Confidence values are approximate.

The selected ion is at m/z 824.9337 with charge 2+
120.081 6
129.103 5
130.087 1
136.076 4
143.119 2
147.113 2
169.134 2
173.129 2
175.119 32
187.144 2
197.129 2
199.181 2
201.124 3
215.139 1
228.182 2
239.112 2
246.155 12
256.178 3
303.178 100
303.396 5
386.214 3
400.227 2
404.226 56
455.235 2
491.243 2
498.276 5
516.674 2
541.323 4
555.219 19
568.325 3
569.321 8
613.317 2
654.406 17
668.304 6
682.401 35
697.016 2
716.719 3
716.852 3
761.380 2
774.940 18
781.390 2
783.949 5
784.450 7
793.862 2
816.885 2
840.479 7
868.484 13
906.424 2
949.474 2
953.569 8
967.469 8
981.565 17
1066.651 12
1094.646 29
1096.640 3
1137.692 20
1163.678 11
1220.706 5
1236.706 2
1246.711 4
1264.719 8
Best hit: RVNQAIWLLC[Trioxidation]TGAR, 90%
Elemental formula: C70H117N23O21S
Precursor mass error: +0.8 ppm
Matched intensity: 71%
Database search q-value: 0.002
Protein: Small ribosomal subunit protein uS7 (RPS5, P46782)
Location: 146-159
Stretches of unproven order: R1-V2, N3-Q4
Interpreted peaks: 303.178 is y3 | 404.226 is y4 | 682.401 is b6 | 175.119 is y1 | 1094.646 is b9 | 555.219 is y5 | 981.565 is b8 | 654.406 is a6 | 868.484 is b7 | 246.155 is y2 | 1066.651 is a9 | 569.321 is b5 | 967.469 is y8 | 953.569 is a8 | 668.304 is y6 | 498.276 is b4 | 541.323 is a5 | 256.178 is b2 | 386.214 is y4-H2O | 781.390 is y7 | 228.182 is a2

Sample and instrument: The biological source of the sample is Homo sapiens. Sample conditions: material: anti-Flag immunoprecipitate from whole-cell lysate; extract: Flag affinity pull-down, SDS-PAGE gel bands. The digest was prepared with trypsin. The peptide ions were fragmented by HCD; the mass spectrometer was Q Exactive HF.